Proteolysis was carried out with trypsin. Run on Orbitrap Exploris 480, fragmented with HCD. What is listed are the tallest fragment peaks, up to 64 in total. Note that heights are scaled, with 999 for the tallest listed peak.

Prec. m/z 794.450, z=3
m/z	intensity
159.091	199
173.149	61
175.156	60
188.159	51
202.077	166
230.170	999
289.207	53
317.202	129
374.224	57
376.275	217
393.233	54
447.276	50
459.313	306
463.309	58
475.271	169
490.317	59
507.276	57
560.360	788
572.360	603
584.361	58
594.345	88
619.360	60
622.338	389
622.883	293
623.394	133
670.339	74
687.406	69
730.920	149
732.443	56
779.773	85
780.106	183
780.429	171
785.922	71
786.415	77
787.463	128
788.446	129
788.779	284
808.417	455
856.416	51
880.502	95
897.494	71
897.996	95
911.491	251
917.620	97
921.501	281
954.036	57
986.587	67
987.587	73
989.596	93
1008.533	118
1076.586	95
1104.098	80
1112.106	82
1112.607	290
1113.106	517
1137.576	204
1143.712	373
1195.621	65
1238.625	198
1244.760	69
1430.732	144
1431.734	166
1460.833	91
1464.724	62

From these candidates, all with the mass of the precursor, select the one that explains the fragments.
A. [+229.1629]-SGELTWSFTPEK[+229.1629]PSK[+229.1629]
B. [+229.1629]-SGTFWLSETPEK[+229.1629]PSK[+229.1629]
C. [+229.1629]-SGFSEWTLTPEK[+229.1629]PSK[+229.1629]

Best fit: B
The number of matched b and y ions is 15 for A, 26 for B and 15 for C.

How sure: firm
Annotated peaks: W immonium 159.09; tag ion 230.17; a1 289.21; b1 317.20; b2 374.22; y1 376.28; a3 447.28; y4++ 459.31; y2 463.31; b3 475.27; y3 560.36; y6++ 572.36; int. PEK[+229.1629] 584.36; a4 594.35; b4 622.34; y7++ 622.88; y8++ 687.41; y9++ 730.92; y10++ 787.46; parent-H2O+++ 788.45; parent-NH3+++ 788.78; b5 808.42; y11++ 880.50; b12++ 911.49; y4 917.62; b6 921.50; y12++ 954.04; b7 1008.53; b8 1137.58; y6 1143.71; b9 1238.63; y7 1244.76; y9 1460.83; b11 1464.72